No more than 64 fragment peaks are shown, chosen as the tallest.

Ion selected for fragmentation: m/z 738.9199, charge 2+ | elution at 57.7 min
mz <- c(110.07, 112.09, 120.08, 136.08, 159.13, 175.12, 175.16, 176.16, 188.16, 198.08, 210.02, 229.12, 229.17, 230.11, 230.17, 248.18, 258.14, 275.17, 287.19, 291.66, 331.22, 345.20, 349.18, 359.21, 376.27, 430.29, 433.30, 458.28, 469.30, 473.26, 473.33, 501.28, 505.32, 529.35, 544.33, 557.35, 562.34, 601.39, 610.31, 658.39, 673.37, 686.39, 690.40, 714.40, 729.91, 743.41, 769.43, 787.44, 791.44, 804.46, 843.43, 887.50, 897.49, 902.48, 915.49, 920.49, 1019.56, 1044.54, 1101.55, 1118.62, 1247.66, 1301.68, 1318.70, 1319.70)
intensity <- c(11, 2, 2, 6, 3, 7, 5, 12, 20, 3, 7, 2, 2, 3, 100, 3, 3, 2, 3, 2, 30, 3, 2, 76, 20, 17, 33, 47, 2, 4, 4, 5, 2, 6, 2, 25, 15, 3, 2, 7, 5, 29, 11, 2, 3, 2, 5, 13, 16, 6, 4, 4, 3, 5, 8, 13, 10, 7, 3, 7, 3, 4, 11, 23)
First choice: [TMT6plex]-EVVETQEGK[TMT6plex]
Estimated probability: 99%
Mods: a TMT 6/10/11-plex tag on the N-terminus and a TMT 6/10/11-plex tag on K9; Formula: C58[13C]8H111N13[15N]2O22; Calculated monoisotopic mass: 1475.8237 Da; Mass error: +1.0 ppm; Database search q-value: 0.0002; Species: Homo sapiens; Neutral mass: 1475.825 Da
Annotation: 229.12 [int. VE], 230.11 [int. TQ], 230.17 [intact tag], 331.22 [a(1)], 359.21 [b(1)], 376.27 [y(1)], 430.29 [a(2)], 433.30 [y(2)], 458.28 [b(2)], 529.35 [a(3)], 544.33 [y(3)-H2O], 557.35 [b(3)], 562.34 [y(3)], 658.39 [a(4)], 673.37 [y(4)-NH3], 686.39 [b(4)], 690.40 [y(4)], 729.91 [prec-H2O^2], 769.43 [b(5)-H2O], 787.44 [b(5)], 791.44 [y(5)], 887.50 [a(6)], 897.49 [b(6)-H2O], 902.48 [y(6)-H2O], 915.49 [b(6)], 920.49 [y(6)], 1019.56 [y(7)], 1044.54 [b(7)], 1101.55 [b(8)], 1118.62 [y(8)]

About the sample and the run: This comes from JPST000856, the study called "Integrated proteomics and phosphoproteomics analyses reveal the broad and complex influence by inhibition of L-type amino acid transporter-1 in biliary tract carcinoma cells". Origin (species): Homo sapiens. The digesting enzyme was trypsin. Which instrument? Q Exactive.